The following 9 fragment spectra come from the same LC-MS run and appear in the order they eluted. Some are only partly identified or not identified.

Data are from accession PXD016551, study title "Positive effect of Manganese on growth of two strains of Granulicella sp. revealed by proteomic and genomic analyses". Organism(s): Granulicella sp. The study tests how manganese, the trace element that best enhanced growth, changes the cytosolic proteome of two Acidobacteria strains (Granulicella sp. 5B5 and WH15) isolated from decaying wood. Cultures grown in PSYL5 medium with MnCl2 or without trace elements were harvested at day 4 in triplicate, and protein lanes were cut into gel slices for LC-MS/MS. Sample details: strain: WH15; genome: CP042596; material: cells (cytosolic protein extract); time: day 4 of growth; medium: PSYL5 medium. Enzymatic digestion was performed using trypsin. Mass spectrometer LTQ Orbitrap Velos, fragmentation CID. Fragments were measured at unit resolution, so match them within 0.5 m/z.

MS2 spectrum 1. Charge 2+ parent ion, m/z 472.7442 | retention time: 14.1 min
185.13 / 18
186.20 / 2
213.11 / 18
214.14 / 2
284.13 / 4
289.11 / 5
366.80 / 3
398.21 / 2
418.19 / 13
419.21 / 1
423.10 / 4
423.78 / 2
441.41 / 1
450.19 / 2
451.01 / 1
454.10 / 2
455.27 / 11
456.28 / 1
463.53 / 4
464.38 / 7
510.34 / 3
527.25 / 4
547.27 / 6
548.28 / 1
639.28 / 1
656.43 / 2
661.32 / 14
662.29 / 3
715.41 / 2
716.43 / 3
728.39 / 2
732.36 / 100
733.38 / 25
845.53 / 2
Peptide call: VIANEEGGR
Reliability: very strong, 99%
PTMs: none
Precursor error: +1.6 ppm
Share of listed intensity explained: 81%
Cleavages seen: 5 of 8
Precursor neutral mass: 943.474 Da
Order not shown by the fragments: V1-I2, G7-R9
Peaks accounted for:
m/z 185.13: a2
m/z 213.11: b2
m/z 284.13: b3
m/z 289.11: y3
m/z 366.80: y7²⁺
m/z 398.21: b4
m/z 418.19: y4
m/z 419.21: y4 iso1
m/z 510.34: b5-NH3
m/z 527.25: b5
m/z 547.27: y5
m/z 548.28: y5 iso1
m/z 661.32: y6
m/z 662.29: y6 iso1
m/z 732.36: y7
m/z 733.38: y7 iso1

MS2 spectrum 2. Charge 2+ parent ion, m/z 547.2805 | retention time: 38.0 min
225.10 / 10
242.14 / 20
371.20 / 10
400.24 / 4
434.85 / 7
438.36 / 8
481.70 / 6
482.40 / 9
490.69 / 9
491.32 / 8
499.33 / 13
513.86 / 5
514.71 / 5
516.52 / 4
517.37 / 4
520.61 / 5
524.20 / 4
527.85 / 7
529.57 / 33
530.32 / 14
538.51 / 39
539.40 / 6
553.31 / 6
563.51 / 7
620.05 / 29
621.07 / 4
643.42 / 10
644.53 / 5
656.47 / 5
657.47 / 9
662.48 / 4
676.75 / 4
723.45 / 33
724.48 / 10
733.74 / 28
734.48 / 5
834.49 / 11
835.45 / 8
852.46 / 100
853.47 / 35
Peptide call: LQEGIDGFSK
Reliability: very strong, 99%
PTMs: none
Precursor error: +1.2 ppm
Share of listed intensity explained: 55%
Cleavages seen: 5 of 9
Precursor neutral mass: 1092.546 Da
Order not shown by the fragments: G4-I5, G7-K10
Peaks accounted for:
m/z 225.10: b2-NH3
m/z 242.14: b2
m/z 371.20: b3
m/z 400.24: a4
m/z 438.36: y4
m/z 490.69: y9²⁺
m/z 538.51: precursor-H2O²⁺
m/z 553.31: y5
m/z 656.47: b6
m/z 723.45: y7
m/z 724.48: y7 iso1
m/z 834.49: y8-H2O
m/z 852.46: y8
m/z 853.47: y8 iso1

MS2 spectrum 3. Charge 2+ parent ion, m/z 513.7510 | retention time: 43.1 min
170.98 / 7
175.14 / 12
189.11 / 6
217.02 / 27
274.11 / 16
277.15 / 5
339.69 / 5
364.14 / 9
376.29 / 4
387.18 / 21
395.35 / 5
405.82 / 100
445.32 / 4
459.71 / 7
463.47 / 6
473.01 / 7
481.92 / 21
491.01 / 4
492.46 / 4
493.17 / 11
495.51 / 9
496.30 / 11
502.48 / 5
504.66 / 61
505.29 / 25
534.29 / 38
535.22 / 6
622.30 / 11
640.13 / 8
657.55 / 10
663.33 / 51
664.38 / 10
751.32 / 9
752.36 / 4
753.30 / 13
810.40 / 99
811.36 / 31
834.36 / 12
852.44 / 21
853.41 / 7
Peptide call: TDFEM(ox)IVR
Reliability: very strong, 99%
PTMs: oxidation on M5
Precursor error: +2.2 ppm
Share of listed intensity explained: 79%
Cleavages seen: 6 of 7
Precursor neutral mass: 1025.487 Da
Order not shown by the fragments: T1-D2
Peaks accounted for:
m/z 175.14: y1
m/z 189.11: a2
m/z 217.02: b2
m/z 274.11: y2
m/z 364.14: b3
m/z 387.18: y3
m/z 405.82: y6²⁺
m/z 493.17: b4
m/z 504.66: precursor-H2O²⁺
m/z 534.29: y4
m/z 535.22: y4 iso1
m/z 622.30: b5-H2O
m/z 640.13: b5
m/z 663.33: y5
m/z 664.38: y5 iso1
m/z 753.30: b6
m/z 810.40: y6
m/z 811.36: y6 iso1
m/z 834.36: b7-H2O
m/z 852.44: b7
m/z 853.41: b7 iso1

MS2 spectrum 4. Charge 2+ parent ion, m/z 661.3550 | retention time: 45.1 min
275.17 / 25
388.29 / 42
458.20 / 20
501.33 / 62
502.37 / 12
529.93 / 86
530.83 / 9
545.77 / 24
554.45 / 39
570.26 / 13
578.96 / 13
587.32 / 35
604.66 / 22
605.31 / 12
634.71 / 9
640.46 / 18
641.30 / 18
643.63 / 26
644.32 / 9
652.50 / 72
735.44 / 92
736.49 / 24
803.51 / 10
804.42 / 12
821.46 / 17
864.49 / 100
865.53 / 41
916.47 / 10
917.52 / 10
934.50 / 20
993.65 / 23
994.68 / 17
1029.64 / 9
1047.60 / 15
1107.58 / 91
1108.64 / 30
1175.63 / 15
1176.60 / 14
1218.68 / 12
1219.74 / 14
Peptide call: LTNEEAYLLQK
Reliability: weak, 50%
Could also be: ITNEEAYLLQK - weak, 50%
I/L variants: identical fragment masses.
Precursor neutral mass: 1320.695 Da
Peaks accounted for (top candidate):
m/z 275.17: y2
m/z 388.29: y3
m/z 458.20: b4
m/z 501.33: y4
m/z 502.37: y4 iso1
m/z 554.45: y9²⁺
m/z 570.26: b5-NH3
m/z 587.32: b5
m/z 652.50: precursor-H2O²⁺
m/z 735.44: y6
m/z 736.49: y6 iso1
m/z 804.42: b7-NH3
m/z 821.46: b7
m/z 864.49: y7
m/z 865.53: y7 iso1
m/z 916.47: b8-H2O
m/z 934.50: b8
m/z 993.65: y8
m/z 994.68: y8 iso1
m/z 1029.64: b9-H2O
m/z 1047.60: b9
m/z 1107.58: y9
m/z 1108.64: y9 iso1
m/z 1175.63: b10
m/z 1176.60: b10 iso1

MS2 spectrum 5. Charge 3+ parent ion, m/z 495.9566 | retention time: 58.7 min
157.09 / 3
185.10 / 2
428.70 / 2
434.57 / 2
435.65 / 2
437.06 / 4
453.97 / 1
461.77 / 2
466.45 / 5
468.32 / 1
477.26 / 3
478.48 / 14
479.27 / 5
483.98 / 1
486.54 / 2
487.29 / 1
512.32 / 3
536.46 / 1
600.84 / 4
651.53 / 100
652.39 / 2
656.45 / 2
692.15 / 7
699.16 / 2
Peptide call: AITEDLGIKLEGVK
Reliability: strong, 90%
PTMs: none
Precursor error: +2.0 ppm
Share of listed intensity explained: 73%
Cleavages seen: 3 of 13
Precursor neutral mass: 1484.848 Da
Order not shown by the fragments: A1-I2, E4-D5, L6-K14
Peaks accounted for:
m/z 157.09: a2
m/z 185.10: b2
m/z 478.48: y9²⁺
m/z 512.32: b5-H2O
m/z 600.84: y11²⁺
m/z 651.53: y12²⁺

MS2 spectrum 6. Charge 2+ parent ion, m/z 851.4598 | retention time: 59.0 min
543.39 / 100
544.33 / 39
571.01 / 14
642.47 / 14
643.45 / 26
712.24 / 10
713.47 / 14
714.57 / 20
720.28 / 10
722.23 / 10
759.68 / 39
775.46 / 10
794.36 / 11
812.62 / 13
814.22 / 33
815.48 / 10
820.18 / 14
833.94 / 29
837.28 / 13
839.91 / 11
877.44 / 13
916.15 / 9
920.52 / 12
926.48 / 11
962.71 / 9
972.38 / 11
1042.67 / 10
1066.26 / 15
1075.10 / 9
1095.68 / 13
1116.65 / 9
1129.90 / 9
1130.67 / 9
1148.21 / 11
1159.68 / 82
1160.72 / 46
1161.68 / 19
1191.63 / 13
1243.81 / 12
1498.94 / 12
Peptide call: AIQM(ox)ISDITAVPEIGK
Reliability: very strong, 99%
PTMs: oxidation on M4
Precursor error: +1.9 ppm
Share of listed intensity explained: 51%
Cleavages seen: 7 of 15
Precursor neutral mass: 1700.905 Da
Order not shown by the fragments: A1-I2, Q3-S6, I8-T9, P12-I14, G15-K16
Peaks accounted for:
m/z 543.39: y5
m/z 544.33: y5 iso1
m/z 642.47: y6
m/z 643.45: b6-NH3
m/z 713.47: y7
m/z 759.68: y14²⁺
m/z 775.46: b7
m/z 1042.67: y10
m/z 1159.68: b11
m/z 1160.72: b11 iso1
m/z 1498.94: b14

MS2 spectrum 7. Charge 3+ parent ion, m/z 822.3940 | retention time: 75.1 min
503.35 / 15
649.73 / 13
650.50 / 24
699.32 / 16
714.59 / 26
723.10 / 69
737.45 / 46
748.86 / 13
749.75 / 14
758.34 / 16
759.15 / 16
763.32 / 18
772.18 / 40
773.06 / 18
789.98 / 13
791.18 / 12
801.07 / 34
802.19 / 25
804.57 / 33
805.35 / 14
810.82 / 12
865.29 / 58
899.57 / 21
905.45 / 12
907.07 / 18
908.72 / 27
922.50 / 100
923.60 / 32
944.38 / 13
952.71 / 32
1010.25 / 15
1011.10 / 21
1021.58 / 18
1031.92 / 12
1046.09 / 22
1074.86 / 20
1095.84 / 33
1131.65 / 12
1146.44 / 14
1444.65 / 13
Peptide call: FGLEDGSEHTLEEVGQSFQVTR
Reliability: very strong, 99%
PTMs: none
Precursor error: +3.9 ppm
Share of listed intensity explained: 68%
Cleavages seen: 12 of 21
Precursor neutral mass: 2464.160 Da
Order not shown by the fragments: F1-L3, G6-E13
Peaks accounted for:
m/z 503.35: y4
m/z 650.50: y5
m/z 723.10: b13²⁺
m/z 737.45: y6
m/z 763.32: b14-H2O²⁺
m/z 772.18: b14²⁺
m/z 801.07: b15²⁺
m/z 865.29: b16²⁺ or y7
m/z 899.57: b17-H2O²⁺
m/z 905.45: y8-NH3
m/z 908.72: b17²⁺
m/z 922.50: y8
m/z 923.60: y8 iso1
m/z 952.71: y17²⁺
m/z 1010.25: y18²⁺
m/z 1021.58: y9
m/z 1046.09: b19²⁺
m/z 1074.86: y19²⁺
m/z 1095.84: b20²⁺
m/z 1146.44: b21²⁺
m/z 1444.65: b13

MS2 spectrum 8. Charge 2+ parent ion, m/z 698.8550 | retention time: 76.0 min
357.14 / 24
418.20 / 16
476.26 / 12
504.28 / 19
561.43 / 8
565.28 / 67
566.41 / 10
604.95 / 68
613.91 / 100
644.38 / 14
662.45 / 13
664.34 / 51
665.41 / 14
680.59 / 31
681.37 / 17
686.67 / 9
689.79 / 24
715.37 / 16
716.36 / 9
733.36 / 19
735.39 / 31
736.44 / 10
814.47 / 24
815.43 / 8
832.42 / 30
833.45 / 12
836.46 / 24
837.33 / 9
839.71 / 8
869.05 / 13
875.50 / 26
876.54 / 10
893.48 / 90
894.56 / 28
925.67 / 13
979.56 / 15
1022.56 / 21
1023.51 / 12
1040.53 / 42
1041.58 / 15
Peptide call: GIWFGTAVFDGAR
Reliability: very strong, 99%
PTMs: none
Precursor error: +1.4 ppm
Share of listed intensity explained: 79%
Cleavages seen: 8 of 12
Precursor neutral mass: 1395.695 Da
Order not shown by the fragments: G1-I2, D10-R13
Peaks accounted for:
m/z 357.14: b3
m/z 418.20: y4
m/z 476.26: a4
m/z 504.28: b4
m/z 561.43: b5
m/z 565.28: y5
m/z 566.41: y5 iso1
m/z 613.91: y11²⁺
m/z 644.38: b6-H2O
m/z 662.45: b6
m/z 664.34: y6
m/z 665.41: y6 iso1
m/z 689.79: precursor-H2O²⁺
m/z 715.37: b7-H2O
m/z 716.36: b7-H2O iso1
m/z 733.36: b7
m/z 735.39: y7
m/z 736.44: y7 iso1
m/z 814.47: b8-H2O
m/z 815.43: b8-H2O iso1
m/z 832.42: b8
m/z 833.45: b8 iso1
m/z 836.46: y8
m/z 837.33: y8 iso1
m/z 893.48: y9
m/z 894.56: y9 iso1
m/z 979.56: b9
m/z 1022.56: y10-H2O
m/z 1040.53: y10
m/z 1041.58: y10 iso1

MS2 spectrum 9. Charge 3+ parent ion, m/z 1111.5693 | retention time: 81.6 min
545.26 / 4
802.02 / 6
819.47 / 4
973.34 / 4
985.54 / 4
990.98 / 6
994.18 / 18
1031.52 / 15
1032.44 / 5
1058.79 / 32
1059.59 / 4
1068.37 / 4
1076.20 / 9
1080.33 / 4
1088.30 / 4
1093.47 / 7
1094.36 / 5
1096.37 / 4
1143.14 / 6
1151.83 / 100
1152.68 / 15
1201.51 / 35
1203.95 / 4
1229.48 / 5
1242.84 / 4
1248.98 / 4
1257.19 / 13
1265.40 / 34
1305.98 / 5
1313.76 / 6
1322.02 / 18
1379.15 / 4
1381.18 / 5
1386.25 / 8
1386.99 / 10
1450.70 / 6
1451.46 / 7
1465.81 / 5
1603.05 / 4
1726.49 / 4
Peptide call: TFIAEELQVSVENVTAFVLGGHGDTM(ox)VPLSR
Reliability: strong, 90%
PTMs: oxidation on M26
Precursor error: +3.1 ppm
Share of listed intensity explained: 63%
Cleavages seen: 9 of 30
Precursor neutral mass: 3331.686 Da
Order not shown by the fragments: T1-A4, S10-V11, N13-D24, T25-R31
Peaks accounted for:
m/z 819.47: y7
m/z 973.34: y9-H2O
m/z 994.18: y19²⁺
m/z 1031.52: b9
m/z 1032.44: b9 iso1
m/z 1058.79: y20²⁺
m/z 1151.83: y22²⁺
m/z 1201.51: y23²⁺
m/z 1265.40: y24²⁺
m/z 1322.02: y25²⁺
m/z 1386.25: y26²⁺
m/z 1450.70: y27²⁺